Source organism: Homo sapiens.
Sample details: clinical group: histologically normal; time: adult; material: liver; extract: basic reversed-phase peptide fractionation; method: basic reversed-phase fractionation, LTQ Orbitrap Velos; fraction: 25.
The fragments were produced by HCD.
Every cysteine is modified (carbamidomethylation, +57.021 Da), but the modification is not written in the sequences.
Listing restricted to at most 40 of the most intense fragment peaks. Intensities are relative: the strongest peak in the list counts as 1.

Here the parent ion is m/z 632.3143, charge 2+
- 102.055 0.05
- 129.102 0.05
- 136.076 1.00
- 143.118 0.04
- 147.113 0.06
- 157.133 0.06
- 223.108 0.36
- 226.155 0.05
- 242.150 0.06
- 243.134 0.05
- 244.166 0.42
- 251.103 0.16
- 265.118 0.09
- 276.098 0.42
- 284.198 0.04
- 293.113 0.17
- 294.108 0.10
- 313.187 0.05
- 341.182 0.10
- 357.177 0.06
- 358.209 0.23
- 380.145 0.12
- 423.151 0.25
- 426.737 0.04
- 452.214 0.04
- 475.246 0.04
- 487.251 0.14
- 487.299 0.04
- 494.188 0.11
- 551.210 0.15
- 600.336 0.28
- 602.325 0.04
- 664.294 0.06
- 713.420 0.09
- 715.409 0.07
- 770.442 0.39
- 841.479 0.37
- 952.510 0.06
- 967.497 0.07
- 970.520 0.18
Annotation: 147.11 is y1+; 244.17 is y2+; 358.21 is y3+; 487.25 is y4+; 600.34 is y5+; 713.42 is y6+; 770.44 is y7+; 841.48 is y8+; 970.52 is y9+; 294.11 is b2+; 423.15 is b3+; 494.19 is b4+; 551.21 is b5+; 664.29 is b6+; 129.10 is y1-H2O+; 226.16 is y2-H2O+; 341.18 is y3-NH3+; 952.51 is y9-H2O+; 276.10 is b2-H2O+; 242.15 is internal AGI; 243.13 is internal LE; 265.12 is internal YE-CO; 284.20 is internal GIL; 293.11 is internal YE; 357.18 is internal LEN; 102.06 is imm(E); 136.08 is imm(Y)
Candidates, best first:
  (carb)-SYEAGILENPK, very strong, 99%
Molecular formula: C55H86N14O20
Monoisotopic mass: 1262.6143 Da
Mass error: -0.2 ppm
Share of listed intensity explained: 82%
Bonds covered: 9 of 10
From protein: Argininosuccinate synthase (ASS1, P00966)
Taxon: Homo sapiens
Measured neutral mass: 1262.614 Da
Order not shown by the fragments: S1-Y2